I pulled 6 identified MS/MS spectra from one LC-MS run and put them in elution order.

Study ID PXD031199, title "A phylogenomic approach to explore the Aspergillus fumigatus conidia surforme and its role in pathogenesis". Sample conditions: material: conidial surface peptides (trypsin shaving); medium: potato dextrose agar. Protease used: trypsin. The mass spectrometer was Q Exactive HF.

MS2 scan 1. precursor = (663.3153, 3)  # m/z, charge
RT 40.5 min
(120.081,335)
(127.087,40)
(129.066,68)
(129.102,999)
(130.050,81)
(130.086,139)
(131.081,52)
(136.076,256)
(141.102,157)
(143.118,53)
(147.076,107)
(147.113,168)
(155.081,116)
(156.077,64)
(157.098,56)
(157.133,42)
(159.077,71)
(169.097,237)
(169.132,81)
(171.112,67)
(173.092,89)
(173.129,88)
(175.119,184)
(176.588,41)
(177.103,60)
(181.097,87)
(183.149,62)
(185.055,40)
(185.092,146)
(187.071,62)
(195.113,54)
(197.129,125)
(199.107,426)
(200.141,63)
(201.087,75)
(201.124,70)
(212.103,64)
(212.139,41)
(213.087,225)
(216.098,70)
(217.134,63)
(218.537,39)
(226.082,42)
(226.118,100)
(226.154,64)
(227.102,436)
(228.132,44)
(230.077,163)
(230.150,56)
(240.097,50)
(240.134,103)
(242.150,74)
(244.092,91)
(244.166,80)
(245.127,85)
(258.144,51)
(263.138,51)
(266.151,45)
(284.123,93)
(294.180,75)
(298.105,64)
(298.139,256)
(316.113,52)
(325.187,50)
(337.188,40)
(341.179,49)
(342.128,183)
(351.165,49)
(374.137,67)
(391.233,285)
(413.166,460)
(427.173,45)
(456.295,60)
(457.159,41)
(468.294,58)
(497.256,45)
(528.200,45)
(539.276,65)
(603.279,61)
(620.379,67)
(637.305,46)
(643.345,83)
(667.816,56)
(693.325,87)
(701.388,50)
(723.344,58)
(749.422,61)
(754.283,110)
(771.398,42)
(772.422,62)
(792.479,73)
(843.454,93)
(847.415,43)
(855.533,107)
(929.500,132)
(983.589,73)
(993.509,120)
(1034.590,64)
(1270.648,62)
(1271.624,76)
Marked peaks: 147.113 = y1 +K, 294.180 = y2 +F, 391.233 = y3 +P, 620.379 = y5 +TK, 749.422 = y6 +E, 993.509 = y8 +PM(+15.99), 497.256 = y8++, 667.816 = y11++ +PDE, 129.066 = b2 +GA, 242.150 = b3 +I, 539.276 = b6 +PEA, 129.102 = y1-H2O, 130.086 = y1-NH3, 120.081 = Imm-F
Best candidate: GAIPEADPDEPM(+15.99)ETKPFK (90%)
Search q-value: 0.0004
Neutral mass: 1986.924 Da

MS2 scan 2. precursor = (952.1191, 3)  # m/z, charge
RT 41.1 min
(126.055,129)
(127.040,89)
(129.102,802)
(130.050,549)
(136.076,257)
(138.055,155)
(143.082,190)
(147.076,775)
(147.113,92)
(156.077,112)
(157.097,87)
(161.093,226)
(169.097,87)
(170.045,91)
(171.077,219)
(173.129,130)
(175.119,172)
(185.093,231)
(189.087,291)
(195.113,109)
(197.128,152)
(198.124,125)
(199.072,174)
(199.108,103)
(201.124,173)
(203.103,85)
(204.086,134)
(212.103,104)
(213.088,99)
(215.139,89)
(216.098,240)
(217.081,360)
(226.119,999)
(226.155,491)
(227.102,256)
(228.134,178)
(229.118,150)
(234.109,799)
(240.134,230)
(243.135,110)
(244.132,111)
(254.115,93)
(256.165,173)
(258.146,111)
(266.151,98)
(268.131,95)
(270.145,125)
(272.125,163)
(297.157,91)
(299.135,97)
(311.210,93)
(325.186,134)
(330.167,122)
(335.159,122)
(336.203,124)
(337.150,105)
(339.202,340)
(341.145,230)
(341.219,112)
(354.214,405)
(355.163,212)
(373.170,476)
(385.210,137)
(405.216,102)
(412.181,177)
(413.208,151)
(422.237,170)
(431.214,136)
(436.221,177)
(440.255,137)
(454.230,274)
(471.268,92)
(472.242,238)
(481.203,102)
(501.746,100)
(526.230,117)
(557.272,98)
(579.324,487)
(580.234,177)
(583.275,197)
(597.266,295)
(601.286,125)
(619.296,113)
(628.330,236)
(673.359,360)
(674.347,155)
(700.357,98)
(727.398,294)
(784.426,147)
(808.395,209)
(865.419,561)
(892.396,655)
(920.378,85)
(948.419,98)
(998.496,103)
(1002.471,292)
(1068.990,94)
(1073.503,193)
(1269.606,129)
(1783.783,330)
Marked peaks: 175.119 = y1 +R, 579.324 = y5, 808.395 = y8 +GGD, 865.419 = y9 +G, 1002.471 = y10 +H, 501.746 = y10++, 1073.503 = y11 +A, 1783.783 = y17, 892.396 = y17++, 1068.990 = y20++ +PKQ, 189.087 = b2 +ST, 619.296 = b6, 171.077 = b2-H2O, 272.125 = b3-H2O, 373.170 = b4-H2O, 472.242 = b5-H2O, 601.286 = b6-H2O, 700.357 = b7-H2O, 161.093 = a2, 330.167 = TVE internal, 354.214 = PKQ internal, 405.216 = YGLA internal, 431.214 = TTVE internal, 136.076 = Imm-Y
Best candidate: STTTVEVPKQPPEEEEAHGGGDYGLAR (90%)
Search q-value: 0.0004
Neutral mass: 2853.335 Da

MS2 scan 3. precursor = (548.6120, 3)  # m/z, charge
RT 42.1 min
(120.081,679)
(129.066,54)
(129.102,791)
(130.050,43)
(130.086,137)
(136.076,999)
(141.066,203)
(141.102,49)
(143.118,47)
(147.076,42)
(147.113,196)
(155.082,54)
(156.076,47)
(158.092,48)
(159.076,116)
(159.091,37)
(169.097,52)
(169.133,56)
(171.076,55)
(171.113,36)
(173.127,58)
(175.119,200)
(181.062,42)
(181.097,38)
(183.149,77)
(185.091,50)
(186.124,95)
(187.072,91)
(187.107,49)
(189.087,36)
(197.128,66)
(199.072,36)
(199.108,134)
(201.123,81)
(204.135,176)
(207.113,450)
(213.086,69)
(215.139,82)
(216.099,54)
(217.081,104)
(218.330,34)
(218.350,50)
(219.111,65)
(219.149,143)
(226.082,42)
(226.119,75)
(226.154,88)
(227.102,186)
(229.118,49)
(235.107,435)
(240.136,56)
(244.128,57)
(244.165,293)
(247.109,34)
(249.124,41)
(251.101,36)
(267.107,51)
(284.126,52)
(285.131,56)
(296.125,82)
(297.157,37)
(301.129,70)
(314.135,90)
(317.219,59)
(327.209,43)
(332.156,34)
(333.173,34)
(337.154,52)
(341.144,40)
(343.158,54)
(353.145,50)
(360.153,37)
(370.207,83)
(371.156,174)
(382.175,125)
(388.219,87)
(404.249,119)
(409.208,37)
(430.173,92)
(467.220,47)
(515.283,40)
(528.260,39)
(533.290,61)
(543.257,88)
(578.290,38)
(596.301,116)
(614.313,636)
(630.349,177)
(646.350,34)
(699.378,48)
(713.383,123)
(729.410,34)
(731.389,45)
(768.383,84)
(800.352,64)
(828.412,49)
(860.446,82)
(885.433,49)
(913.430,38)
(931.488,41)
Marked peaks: 147.113 = y1 +K, 204.135 = y2 +G, 317.219 = y3 +L, 404.249 = y4 +S, 533.290 = y5 +E, 630.349 = y6 +P, 731.389 = y7 +T, 187.072 = b2 +AD, 800.352 = b8, 913.430 = b9 +I, 129.102 = y1-H2O, 130.086 = y1-NH3, 186.124 = y2-H2O, 187.107 = y2-NH3, 515.283 = y5-H2O, 713.383 = y7-H2O, 159.076 = a2
Best candidate: ADDGIRDGITPESLGK (90%)
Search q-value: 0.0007
Neutral mass: 1642.814 Da

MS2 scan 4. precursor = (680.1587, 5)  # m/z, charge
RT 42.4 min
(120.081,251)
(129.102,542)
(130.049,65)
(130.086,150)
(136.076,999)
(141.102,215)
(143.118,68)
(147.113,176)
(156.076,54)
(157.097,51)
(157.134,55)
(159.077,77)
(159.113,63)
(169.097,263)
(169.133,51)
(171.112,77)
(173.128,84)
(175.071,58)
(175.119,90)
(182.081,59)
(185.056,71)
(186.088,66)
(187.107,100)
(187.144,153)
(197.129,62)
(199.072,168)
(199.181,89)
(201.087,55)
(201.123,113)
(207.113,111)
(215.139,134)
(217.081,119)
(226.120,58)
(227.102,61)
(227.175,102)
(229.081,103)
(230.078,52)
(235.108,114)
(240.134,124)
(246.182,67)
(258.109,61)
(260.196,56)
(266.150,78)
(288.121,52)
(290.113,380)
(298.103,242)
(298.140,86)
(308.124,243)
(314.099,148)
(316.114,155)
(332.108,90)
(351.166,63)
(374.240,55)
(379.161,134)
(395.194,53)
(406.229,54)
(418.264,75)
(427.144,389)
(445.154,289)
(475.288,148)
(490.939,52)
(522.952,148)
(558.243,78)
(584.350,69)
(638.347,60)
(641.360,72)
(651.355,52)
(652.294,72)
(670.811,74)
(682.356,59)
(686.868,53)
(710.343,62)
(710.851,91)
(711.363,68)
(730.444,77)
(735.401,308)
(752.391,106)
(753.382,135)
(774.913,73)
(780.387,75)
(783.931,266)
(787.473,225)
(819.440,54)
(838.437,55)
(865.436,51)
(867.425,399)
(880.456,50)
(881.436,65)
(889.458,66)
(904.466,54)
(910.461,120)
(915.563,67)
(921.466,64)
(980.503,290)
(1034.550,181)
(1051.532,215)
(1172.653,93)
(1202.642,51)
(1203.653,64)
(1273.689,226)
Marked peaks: 147.113 = y1 +K, 260.196 = y2 +L, 418.264 = y4 +SA, 730.444 = y7 +PSK, 787.473 = y8 +G, 915.563 = y9 +K, 1172.653 = y12 +GAE, 651.355 = y13++ +E, 686.868 = y14++ +A, 735.401 = y15++ +P, 783.931 = y16++ +P, 522.952 = y16+++, 819.440 = y17++ +A, 229.081 = b2 +(+42.01)-AD, 316.114 = b3 +S, 445.154 = b4 +E, 558.243 = b5 +L, 910.461 = b8 +PVR, 880.456 = b16++, 129.102 = y1-H2O, 130.086 = y1-NH3, 201.123 = y4-NH3++, 774.913 = y16-H2O++, 298.103 = b3-H2O, 427.144 = b4-H2O, 201.087 = a2, 288.121 = a3, 240.134 = PAA internal, 258.109 = AEG internal, 266.150 = APP internal, 298.140 = PAE internal, 314.099 = DSE-H2O internal, 332.108 = DSE internal, 395.194 = PPAE internal
Best candidate: (+42.01)-ADSELPVRPKPEETPAAPPAEGAEKGPSKSALK (99%)
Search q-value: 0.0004
Neutral mass: 3395.757 Da

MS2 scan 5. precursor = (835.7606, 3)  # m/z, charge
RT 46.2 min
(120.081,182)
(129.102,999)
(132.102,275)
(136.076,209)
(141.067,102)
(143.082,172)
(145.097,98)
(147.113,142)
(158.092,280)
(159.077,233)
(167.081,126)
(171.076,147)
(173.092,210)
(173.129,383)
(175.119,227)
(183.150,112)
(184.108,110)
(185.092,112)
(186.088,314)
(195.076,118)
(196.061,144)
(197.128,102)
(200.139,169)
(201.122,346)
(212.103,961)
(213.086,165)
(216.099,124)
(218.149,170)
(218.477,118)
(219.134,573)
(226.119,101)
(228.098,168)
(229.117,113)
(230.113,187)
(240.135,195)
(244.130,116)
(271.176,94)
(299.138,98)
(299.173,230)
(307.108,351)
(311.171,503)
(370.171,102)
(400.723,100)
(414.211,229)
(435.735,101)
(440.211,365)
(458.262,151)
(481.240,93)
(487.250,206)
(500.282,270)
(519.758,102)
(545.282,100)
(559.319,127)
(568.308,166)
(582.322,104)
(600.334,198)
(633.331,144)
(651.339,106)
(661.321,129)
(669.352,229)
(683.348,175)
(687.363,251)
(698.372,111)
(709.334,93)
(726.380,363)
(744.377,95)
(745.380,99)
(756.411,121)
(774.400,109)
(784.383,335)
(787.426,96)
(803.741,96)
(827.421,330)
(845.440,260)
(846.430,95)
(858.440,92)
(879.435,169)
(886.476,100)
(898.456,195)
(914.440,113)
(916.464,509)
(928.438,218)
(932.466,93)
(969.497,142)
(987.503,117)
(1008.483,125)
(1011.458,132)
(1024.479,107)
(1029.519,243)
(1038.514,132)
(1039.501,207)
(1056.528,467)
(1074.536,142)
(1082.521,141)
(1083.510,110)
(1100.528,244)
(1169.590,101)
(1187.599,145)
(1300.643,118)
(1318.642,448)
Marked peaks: 132.102 = y1 +L, 219.134 = y2 +S, 879.435 = y9, 1008.483 = y10 +E, 1318.642 = y13 +PNV, 143.082 = b2 +AA, 271.176 = b3 +K, 487.250 = b5 +TD, 244.130 = b5++, 600.334 = b6 +L, 687.363 = b7 +S, 744.377 = b8 +G, 845.440 = b9 +T, 916.464 = b10 +A, 987.503 = b11 +A, 1074.536 = b12 +S, 1187.599 = b25++, 201.122 = y2-H2O, 545.282 = y11-H2O++, 1300.643 = y13-H2O, 582.322 = b6-H2O, 669.352 = b7-H2O, 726.380 = b8-H2O, 827.421 = b9-H2O, 414.211 = b9-H2O++, 898.456 = b10-H2O, 969.497 = b11-H2O, 1056.528 = b12-H2O, 212.103 = GTA-H2O internal, 230.113 = GTA internal, 311.171 = PNV internal, 440.211 = PNVE internal, 458.262 = KTDL internal, 568.308 = PNVEK internal
Best candidate: AAKTDLSGTAASIPNVEKTDGSTASL (99%)
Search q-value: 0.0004
Neutral mass: 2504.260 Da

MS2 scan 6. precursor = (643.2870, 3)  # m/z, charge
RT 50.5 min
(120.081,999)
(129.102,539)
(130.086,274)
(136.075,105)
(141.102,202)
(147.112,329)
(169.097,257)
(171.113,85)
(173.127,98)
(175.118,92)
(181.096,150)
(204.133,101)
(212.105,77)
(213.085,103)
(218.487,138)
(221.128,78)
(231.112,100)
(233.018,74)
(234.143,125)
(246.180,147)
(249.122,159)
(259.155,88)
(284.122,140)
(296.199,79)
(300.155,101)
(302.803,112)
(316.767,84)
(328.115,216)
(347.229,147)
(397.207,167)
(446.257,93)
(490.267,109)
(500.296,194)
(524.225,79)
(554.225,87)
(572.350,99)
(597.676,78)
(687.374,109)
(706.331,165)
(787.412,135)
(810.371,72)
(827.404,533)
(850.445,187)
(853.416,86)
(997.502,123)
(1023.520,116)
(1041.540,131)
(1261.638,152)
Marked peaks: 147.112 = y1 +K, 204.133 = y2 +G, 490.267 = y5 +TGQ, 706.331 = y7 +SE, 284.122 = b3 +ADP, 129.102 = y1-H2O, 130.086 = y1-NH3, 328.115 = DPD internal, 120.081 = Imm-F
Best candidate: ADPDHGFSTFFSETGQGK (90%)
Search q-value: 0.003
Neutral mass: 1926.839 Da